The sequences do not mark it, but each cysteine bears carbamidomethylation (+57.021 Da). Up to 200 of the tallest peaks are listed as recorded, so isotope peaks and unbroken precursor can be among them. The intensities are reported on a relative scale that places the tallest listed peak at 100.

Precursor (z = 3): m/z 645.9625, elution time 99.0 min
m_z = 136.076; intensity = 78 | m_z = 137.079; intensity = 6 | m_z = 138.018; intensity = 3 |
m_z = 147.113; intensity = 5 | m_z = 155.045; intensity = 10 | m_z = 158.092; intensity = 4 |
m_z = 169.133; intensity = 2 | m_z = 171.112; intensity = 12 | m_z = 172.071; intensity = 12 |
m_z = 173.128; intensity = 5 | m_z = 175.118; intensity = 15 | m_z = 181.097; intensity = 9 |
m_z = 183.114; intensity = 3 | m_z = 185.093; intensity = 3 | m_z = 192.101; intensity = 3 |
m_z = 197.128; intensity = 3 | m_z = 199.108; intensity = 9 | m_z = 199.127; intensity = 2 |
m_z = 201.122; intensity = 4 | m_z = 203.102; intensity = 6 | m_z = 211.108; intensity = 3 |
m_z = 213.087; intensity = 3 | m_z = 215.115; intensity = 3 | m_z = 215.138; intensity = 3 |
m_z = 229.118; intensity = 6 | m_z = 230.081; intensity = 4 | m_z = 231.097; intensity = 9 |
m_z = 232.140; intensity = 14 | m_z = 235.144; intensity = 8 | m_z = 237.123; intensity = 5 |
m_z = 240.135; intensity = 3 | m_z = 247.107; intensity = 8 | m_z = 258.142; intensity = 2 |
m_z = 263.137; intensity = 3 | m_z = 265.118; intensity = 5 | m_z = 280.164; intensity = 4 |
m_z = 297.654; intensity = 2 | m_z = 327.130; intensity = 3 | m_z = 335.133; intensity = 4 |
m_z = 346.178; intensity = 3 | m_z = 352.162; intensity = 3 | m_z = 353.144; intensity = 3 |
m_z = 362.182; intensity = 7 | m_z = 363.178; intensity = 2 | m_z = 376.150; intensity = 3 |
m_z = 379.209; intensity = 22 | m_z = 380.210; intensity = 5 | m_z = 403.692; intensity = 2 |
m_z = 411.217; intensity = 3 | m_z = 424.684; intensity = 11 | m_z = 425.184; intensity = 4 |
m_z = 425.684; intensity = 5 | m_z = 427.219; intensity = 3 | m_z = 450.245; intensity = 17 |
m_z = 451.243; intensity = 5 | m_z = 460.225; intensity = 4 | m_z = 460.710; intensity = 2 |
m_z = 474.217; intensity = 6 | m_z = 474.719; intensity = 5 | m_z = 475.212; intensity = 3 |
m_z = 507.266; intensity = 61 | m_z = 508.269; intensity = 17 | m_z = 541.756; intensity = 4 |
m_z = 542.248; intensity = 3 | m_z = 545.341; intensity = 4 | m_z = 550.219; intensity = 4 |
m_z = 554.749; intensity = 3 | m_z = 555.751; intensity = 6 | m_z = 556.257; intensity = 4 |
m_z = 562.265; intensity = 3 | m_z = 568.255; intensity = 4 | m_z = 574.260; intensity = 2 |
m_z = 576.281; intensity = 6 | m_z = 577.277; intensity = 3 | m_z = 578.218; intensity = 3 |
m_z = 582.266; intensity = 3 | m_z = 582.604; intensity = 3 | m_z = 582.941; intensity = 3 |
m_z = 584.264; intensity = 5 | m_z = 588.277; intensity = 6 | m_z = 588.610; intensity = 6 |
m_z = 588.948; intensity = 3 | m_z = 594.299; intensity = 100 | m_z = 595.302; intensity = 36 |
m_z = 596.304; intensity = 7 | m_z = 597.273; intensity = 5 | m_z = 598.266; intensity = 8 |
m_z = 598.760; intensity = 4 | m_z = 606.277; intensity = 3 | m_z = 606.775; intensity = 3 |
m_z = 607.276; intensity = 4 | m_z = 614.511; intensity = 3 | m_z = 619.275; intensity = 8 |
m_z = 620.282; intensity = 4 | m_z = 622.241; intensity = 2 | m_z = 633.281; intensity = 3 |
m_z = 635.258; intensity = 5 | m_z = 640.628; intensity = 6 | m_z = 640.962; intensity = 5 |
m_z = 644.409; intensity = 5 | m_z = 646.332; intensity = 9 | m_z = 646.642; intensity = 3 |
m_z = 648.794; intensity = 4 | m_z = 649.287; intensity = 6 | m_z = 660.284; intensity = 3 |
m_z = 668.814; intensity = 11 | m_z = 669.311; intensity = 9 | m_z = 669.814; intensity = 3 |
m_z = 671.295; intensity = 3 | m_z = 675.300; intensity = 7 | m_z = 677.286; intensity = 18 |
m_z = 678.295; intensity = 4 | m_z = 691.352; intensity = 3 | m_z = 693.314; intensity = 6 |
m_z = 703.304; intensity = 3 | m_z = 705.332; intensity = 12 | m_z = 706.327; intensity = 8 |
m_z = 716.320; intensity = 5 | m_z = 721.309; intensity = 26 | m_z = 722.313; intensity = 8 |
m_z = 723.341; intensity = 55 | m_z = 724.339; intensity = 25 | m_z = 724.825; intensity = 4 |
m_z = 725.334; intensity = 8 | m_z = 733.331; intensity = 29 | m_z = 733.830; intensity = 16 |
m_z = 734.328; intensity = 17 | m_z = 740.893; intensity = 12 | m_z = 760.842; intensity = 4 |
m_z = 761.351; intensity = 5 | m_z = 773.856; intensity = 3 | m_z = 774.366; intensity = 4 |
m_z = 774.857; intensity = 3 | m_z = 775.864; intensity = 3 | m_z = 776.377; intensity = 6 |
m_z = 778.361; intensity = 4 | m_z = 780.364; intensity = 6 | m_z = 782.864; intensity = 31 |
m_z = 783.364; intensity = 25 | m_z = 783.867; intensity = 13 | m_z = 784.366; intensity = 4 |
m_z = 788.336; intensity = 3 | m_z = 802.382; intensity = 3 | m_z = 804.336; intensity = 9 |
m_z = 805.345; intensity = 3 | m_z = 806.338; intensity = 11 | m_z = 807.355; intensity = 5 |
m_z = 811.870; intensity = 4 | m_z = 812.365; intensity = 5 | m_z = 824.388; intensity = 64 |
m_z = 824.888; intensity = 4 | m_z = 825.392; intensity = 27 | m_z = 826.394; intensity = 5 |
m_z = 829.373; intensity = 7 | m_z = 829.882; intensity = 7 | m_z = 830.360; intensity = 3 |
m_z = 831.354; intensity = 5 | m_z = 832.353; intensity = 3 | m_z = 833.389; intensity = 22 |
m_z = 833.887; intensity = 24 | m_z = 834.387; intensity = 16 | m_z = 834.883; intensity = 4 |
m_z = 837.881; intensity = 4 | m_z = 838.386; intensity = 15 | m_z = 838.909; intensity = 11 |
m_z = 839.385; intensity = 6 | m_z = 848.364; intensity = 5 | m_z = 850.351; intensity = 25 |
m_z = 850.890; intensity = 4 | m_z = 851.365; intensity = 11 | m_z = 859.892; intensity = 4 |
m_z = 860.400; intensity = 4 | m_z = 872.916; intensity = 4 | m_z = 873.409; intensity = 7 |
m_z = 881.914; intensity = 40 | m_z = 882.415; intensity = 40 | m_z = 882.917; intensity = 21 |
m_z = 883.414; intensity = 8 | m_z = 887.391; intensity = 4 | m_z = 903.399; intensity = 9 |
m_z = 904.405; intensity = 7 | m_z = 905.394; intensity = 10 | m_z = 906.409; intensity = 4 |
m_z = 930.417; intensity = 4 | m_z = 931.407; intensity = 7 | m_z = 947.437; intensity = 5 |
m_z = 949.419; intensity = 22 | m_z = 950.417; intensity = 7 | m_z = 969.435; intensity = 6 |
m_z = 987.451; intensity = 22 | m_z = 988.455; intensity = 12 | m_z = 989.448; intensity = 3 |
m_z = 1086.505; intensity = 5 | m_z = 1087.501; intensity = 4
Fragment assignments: y1+ +R at 175.118; y2+ +G at 232.140; y3+ +F at 379.209; y4+ +A at 450.245; y5+ +G at 507.266; y6+ +S at 594.299; y6++ at 297.654; y7+ +E at 723.341; y8+ +T at 824.388; y9+ +Y at 987.451; b2+ +GN at 172.071; b6+ at 622.241; b7+ +V at 721.309; b8+ +E at 850.351; b9+ +V at 949.419; y1-NH3+ at 158.092; y2-NH3+ at 215.115; y3-NH3+ at 362.182; y6-NH3+ at 577.277; y7-H2O+ at 705.332; y8-NH3+ at 807.355; y8-H2O++ at 403.692; y9-H2O+ at 969.435; b2-NH3+ at 155.045; b4-H2O+ at 352.162; b4-NH3+ at 353.144; b7-H2O+ at 703.304; b9-H2O+ at 931.407; a7+ at 693.314; internal PT-CO at 171.112; internal TV-CO at 173.128; internal PT-H2O at 181.097; internal TV-H2O at 183.114; internal PT at 199.108; internal TV at 201.122; internal TE-CO at 203.102; internal VE-H2O at 211.108; internal TE-H2O at 213.087; internal VE at 229.118; internal TE at 231.097; internal VY-CO at 235.144; internal YT-CO at 237.123; internal YT-H2O at 247.107; internal VY at 263.137; internal YT at 265.118; imm. Y at 136.076; imm. Y iso1 at 137.079; y3+ iso1 at 380.210; y5+ iso1 at 508.269; y6+ iso1 at 595.302; y6+ iso2 at 596.304; b7+ iso1 at 722.313; y7+ iso1 at 724.339; y8+ iso1 at 825.392; y8+ iso2 at 826.394; b9+ iso1 at 950.417; y9+ iso1 at 988.455
Interpretation: GNPTVEVEVYTESGAFGR plus an aluminium ion in place of three protons (+23.958 Da), site not determined
Estimated probability: 90%
Competing matches: n/a
Source protein: Enolase (eno, A0ABN3ZFQ3)
Protein's organism: Bacillus atrophaeus
Measured neutral mass: 1934.866 Da

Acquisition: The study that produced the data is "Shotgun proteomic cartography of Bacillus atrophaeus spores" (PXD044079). The analysed material came from Bacillus atrophaeus ATCC 9372. Experimental condition: strain: ATCC 9372; material: spores; extract: SDS-PAGE single band, trypsin digest. Enzyme: trypsin. Instrument = Q Exactive HF.